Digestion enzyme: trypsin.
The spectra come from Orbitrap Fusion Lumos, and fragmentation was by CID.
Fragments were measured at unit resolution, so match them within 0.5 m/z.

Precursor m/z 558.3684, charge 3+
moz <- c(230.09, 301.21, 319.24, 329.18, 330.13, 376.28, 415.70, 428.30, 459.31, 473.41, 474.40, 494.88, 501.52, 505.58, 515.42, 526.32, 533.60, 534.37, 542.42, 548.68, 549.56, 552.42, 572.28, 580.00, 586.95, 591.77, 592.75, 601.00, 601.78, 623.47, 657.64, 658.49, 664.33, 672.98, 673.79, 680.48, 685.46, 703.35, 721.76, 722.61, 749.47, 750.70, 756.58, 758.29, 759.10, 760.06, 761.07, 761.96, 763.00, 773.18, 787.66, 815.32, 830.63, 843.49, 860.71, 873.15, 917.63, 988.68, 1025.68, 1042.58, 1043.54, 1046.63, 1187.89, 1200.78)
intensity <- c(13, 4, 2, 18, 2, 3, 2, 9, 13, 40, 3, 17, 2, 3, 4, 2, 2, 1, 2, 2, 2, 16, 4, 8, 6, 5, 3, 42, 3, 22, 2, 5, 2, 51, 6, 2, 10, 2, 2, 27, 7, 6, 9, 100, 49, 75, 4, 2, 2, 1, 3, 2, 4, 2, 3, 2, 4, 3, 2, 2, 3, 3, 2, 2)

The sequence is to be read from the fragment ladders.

With m/z 558.3684 and charge 3+, the precursor has a neutral mass of 1672.083 Da.

y series, read from the C-terminus, starting from water plus a proton (19.018):
y1 376.28: +357.26 = K(+229.16)
y2 473.41: +97.13 = P
y3 830.63: +357.22 = K(+229.16)
y4 917.63: +87.00 = S
y5 988.68: +71.05 = A
End of the y ladder to MH+: 684.41 = an unassigned stretch

The b ladder begins at 1.007 (a proton) and is read from the N-terminus:
b1 329.18: +328.17 = V with the terminal +229.16
b2 428.30: +99.12 = V
b3 515.42: +87.12 = S
b4 572.28: +56.86 = G
b5 685.46: +113.18 = L/I
b6 756.58: +71.12 = A
b7 843.49: +86.91 = S
b8 1200.78: +357.29 = K(+229.16)
Subtracting water and the last b ion from MH+: 454.30 = a gap that could be K(+229.16) + P

The peptide [TMT6plex]-VVSGIASK[TMT6plex]PK[TMT6plex] is the match, with a theoretical mass of 1672.086 Da. The ladders do not distinguish L from I.

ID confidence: 0.99
Identified fragments: y1 (376.28); y2 (473.41); y3 (830.63); y4 (917.63); y4^2 (459.31); y5 (988.68); y5^2 (494.88); y7^2 (580.00); y8^2 (623.47); y9^2 (672.98); b1 (329.18); b2 (428.30); b3 (515.42); b4 (572.28); b5 (685.46); b6 (756.58); b7 (843.49); b8 (1200.78); b8^2 (601.00); y6-18^2 (542.42); a1 (301.21); precursor-18^3 (552.42); y2 M+1 (474.40)